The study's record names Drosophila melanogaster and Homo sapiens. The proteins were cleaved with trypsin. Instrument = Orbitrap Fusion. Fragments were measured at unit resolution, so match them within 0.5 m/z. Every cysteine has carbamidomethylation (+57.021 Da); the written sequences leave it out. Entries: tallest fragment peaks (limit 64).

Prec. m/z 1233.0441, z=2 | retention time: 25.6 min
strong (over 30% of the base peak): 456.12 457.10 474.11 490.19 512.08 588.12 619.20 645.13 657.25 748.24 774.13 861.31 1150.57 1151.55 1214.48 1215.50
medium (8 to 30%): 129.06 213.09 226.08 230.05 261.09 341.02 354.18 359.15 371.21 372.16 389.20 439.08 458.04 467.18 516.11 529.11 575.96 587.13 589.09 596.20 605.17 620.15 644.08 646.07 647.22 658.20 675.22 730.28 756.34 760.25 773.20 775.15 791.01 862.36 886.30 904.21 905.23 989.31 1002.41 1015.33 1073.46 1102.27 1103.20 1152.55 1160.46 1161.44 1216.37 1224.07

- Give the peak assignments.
  y2 at 261.09, y3 at 389.20, y4 at 490.19, y5 at 619.20, y6 at 748.24, y7 at 861.31, y8 at 989.31, y10 at 1214.48, b2 at 230.05, b3 at 359.15, b4 at 474.11, b5 at 605.17, b8 at 904.21, y1-18 at 129.06, y6-18 at 730.28, b3-18 at 341.02, b4-18 at 456.12, b4-17 at 457.10, b5-18 at 587.13, b5-17 at 588.12, b6-18 at 644.08, b6-17 at 645.13, b7-18 at 773.20, b7-17 at 774.13, b8-18 at 886.30, b9-18 at 1015.33, b10-18 at 1102.27, precursor-18^2 at 1224.07, b4-17 isotope at 458.04, b5-17 isotope at 589.09, y5 isotope at 620.15, b6-17 isotope at 646.07, b7-17 isotope at 775.15, y7 isotope at 862.36, y10 isotope at 1215.50

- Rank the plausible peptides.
  QTEDMGELESMPQQLEETQNK, very strong, 99%

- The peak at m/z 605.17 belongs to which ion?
  For m/z 605.17, the assignment is b5: the first 5 residues (QTEDM), charge 1+.

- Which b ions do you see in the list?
  b2, b3, b4, b5 and b8.

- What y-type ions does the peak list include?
  y2, y3, y4, y5, y6, y7, y8 and y10.